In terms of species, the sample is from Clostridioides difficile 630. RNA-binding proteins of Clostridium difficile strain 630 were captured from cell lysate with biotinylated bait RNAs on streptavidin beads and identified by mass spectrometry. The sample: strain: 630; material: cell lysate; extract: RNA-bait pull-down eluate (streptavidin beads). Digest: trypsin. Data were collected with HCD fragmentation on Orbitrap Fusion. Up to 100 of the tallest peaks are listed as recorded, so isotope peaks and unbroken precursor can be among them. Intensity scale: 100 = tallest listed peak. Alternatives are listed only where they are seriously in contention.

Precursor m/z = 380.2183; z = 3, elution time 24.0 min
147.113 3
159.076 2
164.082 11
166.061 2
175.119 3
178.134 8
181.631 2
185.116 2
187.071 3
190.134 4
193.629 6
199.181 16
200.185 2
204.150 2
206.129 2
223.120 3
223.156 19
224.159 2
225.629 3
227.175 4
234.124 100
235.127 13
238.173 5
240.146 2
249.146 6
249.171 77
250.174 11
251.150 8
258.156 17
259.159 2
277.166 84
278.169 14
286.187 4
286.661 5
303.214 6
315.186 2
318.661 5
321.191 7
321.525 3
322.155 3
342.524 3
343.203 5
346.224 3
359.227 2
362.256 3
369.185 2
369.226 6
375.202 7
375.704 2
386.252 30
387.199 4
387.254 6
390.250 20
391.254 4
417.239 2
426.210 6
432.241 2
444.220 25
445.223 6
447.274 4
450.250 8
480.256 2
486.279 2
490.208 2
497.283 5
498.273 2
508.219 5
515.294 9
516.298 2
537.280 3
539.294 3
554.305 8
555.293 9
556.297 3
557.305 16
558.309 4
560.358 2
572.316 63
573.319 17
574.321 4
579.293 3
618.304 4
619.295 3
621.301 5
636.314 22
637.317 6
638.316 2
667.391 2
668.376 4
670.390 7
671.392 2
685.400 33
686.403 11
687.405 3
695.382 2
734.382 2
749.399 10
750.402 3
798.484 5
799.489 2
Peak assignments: 147.113: y(1) | 303.214: y(2) | 450.250: y(3) | 225.629: y(3)^2 | 579.293: y(4) | 636.314: y(5) | 318.661: y(5)^2 | 749.399: y(6) | 375.202: y(6)^2 | 277.166: b(2) | 390.250: b(3) | 560.358: b(5) | 286.187: y(2)-NH3 | 386.252: y(3)-CH4SO | 432.241: y(3)-H2O | 193.629: y(3)-CH4SO^2 | 515.294: y(4)-CH4SO | 572.316: y(5)-CH4SO | 618.304: y(5)-H2O | 286.661: y(5)-CH4SO^2 | 685.400: y(6)-CH4SO | 343.203: y(6)-CH4SO^2 | 798.484: y(7)-CH4SO | 249.171: a(2) | 362.256: a(3) | 490.208: int GEM(+15.99)R | 250.174: a(2) iso1 | 278.169: b(2) iso1 | 375.704: y(6)^2 iso1 | 387.254: y(3)-CH4SO iso1 | 391.254: b(3) iso1 | 516.298: y(4)-CH4SO iso1 | 573.319: y(5)-CH4SO iso1 | 574.321: y(5)-CH4SO iso2 | 637.317: y(5) iso1 | 638.316: y(5) iso2 | 686.403: y(6)-CH4SO iso1 | 687.405: y(6)-CH4SO iso2 | 750.402: y(6) iso1 | 799.489: y(7)-CH4SO iso1
Peptide call: (+26.02)-IHILGEM(+15.99)RK
Chance of being right: 85%
Next best: another sequence or form [15%]
Calculated mass: 1137.6328 Da
Precursor mass error: +0.2 ppm
Bonds covered: 7 of 8
Observed mass: 1137.633 Da